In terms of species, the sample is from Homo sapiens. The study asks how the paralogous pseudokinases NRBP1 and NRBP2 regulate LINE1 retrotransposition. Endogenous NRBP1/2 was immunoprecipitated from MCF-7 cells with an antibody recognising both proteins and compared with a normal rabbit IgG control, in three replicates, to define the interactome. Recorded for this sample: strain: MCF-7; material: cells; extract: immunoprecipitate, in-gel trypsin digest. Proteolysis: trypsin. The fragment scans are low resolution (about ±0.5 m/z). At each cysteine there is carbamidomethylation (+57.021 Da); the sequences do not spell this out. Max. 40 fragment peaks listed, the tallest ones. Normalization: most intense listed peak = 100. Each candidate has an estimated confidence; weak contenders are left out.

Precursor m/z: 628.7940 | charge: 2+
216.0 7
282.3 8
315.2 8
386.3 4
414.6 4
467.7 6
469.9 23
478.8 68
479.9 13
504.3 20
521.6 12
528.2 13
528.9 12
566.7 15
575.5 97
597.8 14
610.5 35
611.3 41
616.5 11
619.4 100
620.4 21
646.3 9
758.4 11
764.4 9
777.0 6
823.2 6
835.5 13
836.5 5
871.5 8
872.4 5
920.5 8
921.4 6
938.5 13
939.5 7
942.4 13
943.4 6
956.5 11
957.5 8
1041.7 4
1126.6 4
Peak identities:
mz,ion
611.3,y4
758.4,y5
871.5,y6
942.4,y7
1041.7,y8
521.6,y8²⁺
216.0,b2
315.2,b3
386.3,b4
646.3,b6
619.4,prec-H2O²⁺
872.4,y6 M+1
943.4,y7 M+1
Interpretation: TNVALM(+15.99)CM(+31.99)LR - very likely
PTMs: oxidation on M6 and dioxidation on M8
Formula: C49H89N15O17S3
Theoretical neutral mass: 1255.5723 Da
Error: +0.9 ppm
Explained intensity: 33%
From protein: U5 small nuclear ribonucleoprotein 200 kDa helicase (SNRNP200, O75643)
Residues: 510-519
Organism: Homo sapiens